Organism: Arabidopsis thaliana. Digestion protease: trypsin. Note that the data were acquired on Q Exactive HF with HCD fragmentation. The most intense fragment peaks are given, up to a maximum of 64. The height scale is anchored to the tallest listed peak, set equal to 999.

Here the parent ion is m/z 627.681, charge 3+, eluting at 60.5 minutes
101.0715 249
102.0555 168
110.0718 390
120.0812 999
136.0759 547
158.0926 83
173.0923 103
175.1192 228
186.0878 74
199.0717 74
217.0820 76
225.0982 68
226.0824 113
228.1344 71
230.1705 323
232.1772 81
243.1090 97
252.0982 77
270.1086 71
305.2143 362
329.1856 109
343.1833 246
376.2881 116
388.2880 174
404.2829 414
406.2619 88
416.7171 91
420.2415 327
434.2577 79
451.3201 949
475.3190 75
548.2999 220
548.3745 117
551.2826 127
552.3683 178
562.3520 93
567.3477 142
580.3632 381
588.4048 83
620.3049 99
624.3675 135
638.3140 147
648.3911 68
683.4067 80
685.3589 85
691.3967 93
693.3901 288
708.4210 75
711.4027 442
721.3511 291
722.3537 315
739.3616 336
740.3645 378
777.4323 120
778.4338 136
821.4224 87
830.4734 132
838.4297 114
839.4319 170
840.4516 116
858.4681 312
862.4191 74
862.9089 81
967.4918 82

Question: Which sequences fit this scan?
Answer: [+304.2071]-VYGSFVDTQEK[+304.2071]
How sure: near certain

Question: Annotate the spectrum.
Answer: Q immonium (101.0715), E immonium (102.0555), F immonium (120.0812), Y immonium (136.0759), internal DT-H2O (199.0717), internal DT (217.0820), whole tag (305.2143), a_1 (376.2881), b_1 (404.2829), y_1 (451.3201), y_2-H2O (562.3520), b_2 (567.3477), y_2 (580.3632), b_3 (624.3675), a_4 (683.4067), y_3-NH3 (691.3967), b_4-H2O (693.3901), y_3 (708.4210), b_4 (711.4027), a_5 (830.4734), b_5-H2O (840.4516), b_5 (858.4681)